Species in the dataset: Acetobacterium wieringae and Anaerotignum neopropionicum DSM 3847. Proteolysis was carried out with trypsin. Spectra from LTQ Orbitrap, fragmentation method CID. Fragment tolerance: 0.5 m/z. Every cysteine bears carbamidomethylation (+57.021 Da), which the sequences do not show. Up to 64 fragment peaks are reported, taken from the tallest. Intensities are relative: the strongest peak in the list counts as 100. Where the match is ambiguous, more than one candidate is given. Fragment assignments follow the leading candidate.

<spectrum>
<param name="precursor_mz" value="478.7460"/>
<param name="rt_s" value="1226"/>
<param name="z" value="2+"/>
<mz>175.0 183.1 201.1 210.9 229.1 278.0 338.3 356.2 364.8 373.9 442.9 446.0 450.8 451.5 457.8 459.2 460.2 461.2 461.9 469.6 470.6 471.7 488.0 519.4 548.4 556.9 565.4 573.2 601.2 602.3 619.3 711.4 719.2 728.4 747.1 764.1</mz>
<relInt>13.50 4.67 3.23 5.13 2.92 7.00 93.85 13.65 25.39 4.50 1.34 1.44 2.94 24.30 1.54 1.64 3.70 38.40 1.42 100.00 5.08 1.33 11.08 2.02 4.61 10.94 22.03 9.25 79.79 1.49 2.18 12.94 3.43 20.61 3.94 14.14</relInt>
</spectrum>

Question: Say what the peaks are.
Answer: 175.0 y1+ | 338.3 y2+ | 451.5 y3+ | 565.4 y4+ | 728.4 y5+ | 364.8 y5++ | 229.1 b2+ | 619.3 b5+ | 548.4 y4-NH3+ | 711.4 y5-NH3+ | 201.1 a2+ | 469.6 parent-H2O++

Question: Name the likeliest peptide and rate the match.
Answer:
1. EVYNIYR - 0.99

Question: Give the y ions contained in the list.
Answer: y1, y2, y3, y4 and y5.

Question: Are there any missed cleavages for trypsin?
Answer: None were missed.